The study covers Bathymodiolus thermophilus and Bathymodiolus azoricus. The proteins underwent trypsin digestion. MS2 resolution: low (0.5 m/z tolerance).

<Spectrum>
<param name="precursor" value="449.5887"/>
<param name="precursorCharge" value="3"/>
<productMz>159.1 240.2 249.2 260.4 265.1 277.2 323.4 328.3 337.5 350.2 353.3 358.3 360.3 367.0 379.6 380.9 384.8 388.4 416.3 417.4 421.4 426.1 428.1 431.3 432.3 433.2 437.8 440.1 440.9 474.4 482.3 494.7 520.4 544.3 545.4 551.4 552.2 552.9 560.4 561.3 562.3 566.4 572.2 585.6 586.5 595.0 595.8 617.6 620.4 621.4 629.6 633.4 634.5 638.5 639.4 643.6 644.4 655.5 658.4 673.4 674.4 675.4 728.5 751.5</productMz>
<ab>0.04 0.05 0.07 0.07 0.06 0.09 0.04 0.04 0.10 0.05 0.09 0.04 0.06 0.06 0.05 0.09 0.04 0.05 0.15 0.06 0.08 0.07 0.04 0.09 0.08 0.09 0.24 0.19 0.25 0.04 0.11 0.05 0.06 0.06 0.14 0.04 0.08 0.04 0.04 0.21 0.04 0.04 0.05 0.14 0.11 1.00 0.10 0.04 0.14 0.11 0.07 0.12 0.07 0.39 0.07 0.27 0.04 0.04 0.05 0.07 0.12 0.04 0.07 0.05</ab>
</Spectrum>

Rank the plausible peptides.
{"ASGDKLTISDVLK": 0.99}

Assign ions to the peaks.
b2	159.1
b7²⁺ or y6²⁺	337.5
y7²⁺	388.4
y4	474.4
y5	561.3
y5 isotope	562.3
y10²⁺	566.4
b6	572.2
y11²⁺	595.0
y12²⁺	638.5
b7	673.4
y6	674.4
y6 isotope	675.4

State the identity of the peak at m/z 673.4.
You are looking at b7 at m/z 673.4, which corresponds to the first 7 residues (ASGDKLT), charge 1+.

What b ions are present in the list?
b2, b6 and b7.